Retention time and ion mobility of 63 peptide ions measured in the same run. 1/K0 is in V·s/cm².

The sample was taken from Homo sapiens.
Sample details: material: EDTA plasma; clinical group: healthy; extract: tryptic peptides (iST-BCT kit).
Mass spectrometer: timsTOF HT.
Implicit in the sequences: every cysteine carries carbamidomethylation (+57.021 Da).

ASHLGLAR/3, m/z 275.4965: 11.7 min, 1/K0 0.668
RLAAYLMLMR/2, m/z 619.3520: 27.8 min, 1/K0 0.928
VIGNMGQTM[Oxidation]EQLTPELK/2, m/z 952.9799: 24.5 min, 1/K0 1.118
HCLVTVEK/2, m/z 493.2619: 13.3 min, 1/K0 0.839
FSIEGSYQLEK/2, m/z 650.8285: 24.0 min, 1/K0 0.936
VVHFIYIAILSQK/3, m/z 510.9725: 31.4 min, 1/K0 0.803
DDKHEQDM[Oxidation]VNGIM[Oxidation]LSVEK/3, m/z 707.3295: 20.1 min, 1/K0 0.884
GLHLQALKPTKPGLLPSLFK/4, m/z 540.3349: 28.4 min, 1/K0 0.900
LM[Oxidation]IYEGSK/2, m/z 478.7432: 16.5 min, 1/K0 0.827
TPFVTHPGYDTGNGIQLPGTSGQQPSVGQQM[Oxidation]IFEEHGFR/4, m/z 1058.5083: 28.0 min, 1/K0 0.952
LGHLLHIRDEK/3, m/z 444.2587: 14.5 min, 1/K0 0.741
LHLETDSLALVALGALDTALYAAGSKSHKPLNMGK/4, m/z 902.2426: 33.2 min, 1/K0 1.103
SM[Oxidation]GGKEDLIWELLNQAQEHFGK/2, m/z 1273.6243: 32.4 min, 1/K0 1.259
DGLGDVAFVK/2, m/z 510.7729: 27.5 min, 1/K0 0.842
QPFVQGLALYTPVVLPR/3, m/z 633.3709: 32.5 min, 1/K0 0.939
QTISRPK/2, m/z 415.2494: 7.9 min, 1/K0 0.765
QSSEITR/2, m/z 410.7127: 8.0 min, 1/K0 0.750
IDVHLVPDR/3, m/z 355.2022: 20.8 min, 1/K0 0.746
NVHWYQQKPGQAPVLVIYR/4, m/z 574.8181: 25.2 min, 1/K0 0.858
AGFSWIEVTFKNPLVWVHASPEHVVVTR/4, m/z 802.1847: 32.1 min, 1/K0 1.003
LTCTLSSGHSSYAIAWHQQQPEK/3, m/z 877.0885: 20.4 min, 1/K0 1.117
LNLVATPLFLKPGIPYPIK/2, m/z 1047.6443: 32.2 min, 1/K0 1.253
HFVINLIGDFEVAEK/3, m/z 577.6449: 31.9 min, 1/K0 0.837
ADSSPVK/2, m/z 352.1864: 7.4 min, 1/K0 0.695
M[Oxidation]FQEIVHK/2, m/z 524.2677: 14.6 min, 1/K0 0.834
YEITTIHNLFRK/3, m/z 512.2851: 23.8 min, 1/K0 0.789
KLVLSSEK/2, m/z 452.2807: 11.9 min, 1/K0 0.846
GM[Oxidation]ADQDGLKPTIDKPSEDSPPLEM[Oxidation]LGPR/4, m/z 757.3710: 23.3 min, 1/K0 0.879
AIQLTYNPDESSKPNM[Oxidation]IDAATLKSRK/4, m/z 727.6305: 20.4 min, 1/K0 0.972
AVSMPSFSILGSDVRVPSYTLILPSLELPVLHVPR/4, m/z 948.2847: 33.6 min, 1/K0 1.121
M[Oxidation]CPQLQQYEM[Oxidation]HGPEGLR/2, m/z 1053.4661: 19.5 min, 1/K0 1.147
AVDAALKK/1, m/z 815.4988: 9.8 min, 1/K0 1.169
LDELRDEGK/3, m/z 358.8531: 11.0 min, 1/K0 0.707
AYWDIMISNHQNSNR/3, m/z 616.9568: 25.7 min, 1/K0 0.878
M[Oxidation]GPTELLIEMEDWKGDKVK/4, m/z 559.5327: 29.6 min, 1/K0 0.785
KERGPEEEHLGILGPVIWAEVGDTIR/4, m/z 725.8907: 31.6 min, 1/K0 0.877
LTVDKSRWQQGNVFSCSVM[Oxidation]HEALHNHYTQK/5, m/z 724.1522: 20.6 min, 1/K0 0.951
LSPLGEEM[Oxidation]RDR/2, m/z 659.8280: 14.4 min, 1/K0 0.964
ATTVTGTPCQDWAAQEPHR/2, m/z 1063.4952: 18.7 min, 1/K0 1.156
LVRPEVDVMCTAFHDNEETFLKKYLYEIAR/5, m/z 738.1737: 31.5 min, 1/K0 1.005
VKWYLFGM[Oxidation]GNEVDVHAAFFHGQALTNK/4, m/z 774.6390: 30.1 min, 1/K0 0.979
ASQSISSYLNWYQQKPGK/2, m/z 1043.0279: 26.7 min, 1/K0 1.244
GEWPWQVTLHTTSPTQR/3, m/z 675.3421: 28.4 min, 1/K0 0.839
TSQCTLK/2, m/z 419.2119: 8.0 min, 1/K0 0.767
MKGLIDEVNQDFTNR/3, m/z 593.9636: 25.3 min, 1/K0 0.831
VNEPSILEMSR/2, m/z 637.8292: 24.7 min, 1/K0 0.935
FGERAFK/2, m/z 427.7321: 13.0 min, 1/K0 0.782
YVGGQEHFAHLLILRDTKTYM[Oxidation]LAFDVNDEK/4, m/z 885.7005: 28.4 min, 1/K0 1.025
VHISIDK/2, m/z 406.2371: 15.0 min, 1/K0 0.753
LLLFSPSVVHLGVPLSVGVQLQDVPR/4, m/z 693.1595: 33.0 min, 1/K0 0.969
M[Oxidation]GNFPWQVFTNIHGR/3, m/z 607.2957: 31.0 min, 1/K0 0.857
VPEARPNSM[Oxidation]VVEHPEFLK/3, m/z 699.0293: 20.0 min, 1/K0 0.931
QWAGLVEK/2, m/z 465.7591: 20.3 min, 1/K0 0.861
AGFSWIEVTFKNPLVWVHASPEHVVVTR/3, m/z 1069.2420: 32.1 min, 1/K0 1.177
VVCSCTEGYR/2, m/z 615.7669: 11.7 min, 1/K0 0.886
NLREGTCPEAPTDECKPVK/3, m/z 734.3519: 13.5 min, 1/K0 0.890
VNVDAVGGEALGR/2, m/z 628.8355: 20.8 min, 1/K0 0.922
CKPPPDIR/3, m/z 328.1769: 10.3 min, 1/K0 0.678
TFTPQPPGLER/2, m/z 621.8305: 21.7 min, 1/K0 0.922
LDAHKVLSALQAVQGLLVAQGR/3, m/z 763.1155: 32.8 min, 1/K0 0.925
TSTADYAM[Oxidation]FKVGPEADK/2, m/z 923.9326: 20.5 min, 1/K0 1.127
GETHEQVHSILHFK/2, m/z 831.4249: 17.2 min, 1/K0 1.085
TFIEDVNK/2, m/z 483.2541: 18.4 min, 1/K0 0.857